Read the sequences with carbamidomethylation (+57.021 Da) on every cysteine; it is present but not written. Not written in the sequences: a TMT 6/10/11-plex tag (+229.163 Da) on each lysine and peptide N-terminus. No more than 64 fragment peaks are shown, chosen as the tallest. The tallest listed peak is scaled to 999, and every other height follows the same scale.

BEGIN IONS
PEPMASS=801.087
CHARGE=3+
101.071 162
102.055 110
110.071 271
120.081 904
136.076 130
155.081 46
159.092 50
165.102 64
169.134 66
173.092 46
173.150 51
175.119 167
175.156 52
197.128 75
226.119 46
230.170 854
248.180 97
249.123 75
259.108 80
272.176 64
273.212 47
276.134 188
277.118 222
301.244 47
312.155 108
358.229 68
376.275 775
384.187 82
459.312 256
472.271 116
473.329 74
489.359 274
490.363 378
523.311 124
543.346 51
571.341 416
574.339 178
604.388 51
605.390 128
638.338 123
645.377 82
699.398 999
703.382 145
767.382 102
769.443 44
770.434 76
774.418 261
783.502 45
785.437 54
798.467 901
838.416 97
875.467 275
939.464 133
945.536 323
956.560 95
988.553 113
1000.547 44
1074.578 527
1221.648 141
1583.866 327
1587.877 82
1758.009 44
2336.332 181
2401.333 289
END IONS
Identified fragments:
101.071  Q immonium
102.055  E immonium
120.081  F immonium
155.081  int. TA-H2O
173.092  int. TA
230.170  tag ion
249.123  int. FE-CO
259.108  int. FE-H2O
276.134  int. FQ
277.118  int. FE
358.229  b(1)
376.275  y(1)
459.312  y(2)-CH4SO
472.271  b(2)
523.311  y(2)
543.346  a(3)
571.341  b(3)
574.339  y(3)-CH4SO
638.338  y(3)
699.398  b(4)
703.382  y(4)-CH4SO
767.382  y(4)
774.418  y(5)-CH4SO
798.467  b(5)
838.416  y(5)
875.467  y(6)-CH4SO
939.464  y(6)
945.536  b(6)
988.553  y(7)-CH4SO
1074.578  b(7)
1221.648  b(8)
What it could be:
  QNVQVFEFQLTAEDM(+15.99)K | near certain, 99%
Mods: oxidation on M15; Chemical formula: C101[13C]8H171N23[15N]2O33S; Intensity explained: 71%; Source protein: Aldo-keto reductase family 1 member C3 (AKR1C3, P42330); Location: 279-294; Protein's organism: Homo sapiens; Measured neutral mass: 2400.239 Da; Residues the ladder does not order: Q9-L10

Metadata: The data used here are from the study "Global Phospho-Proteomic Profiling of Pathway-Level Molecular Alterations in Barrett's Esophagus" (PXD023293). Species: Homo sapiens. Sample conditions: material: esophageal biopsy; multiplexed: Barrett's esophagus, paired adjacent normal and non-Barrett's control biopsies. Protease used: trypsin. Tandem mass spectra were obtained on Q Exactive HF-X. The peak lists were processed by MaxQuant, which moves fragments of known charge to their 1+ m/z.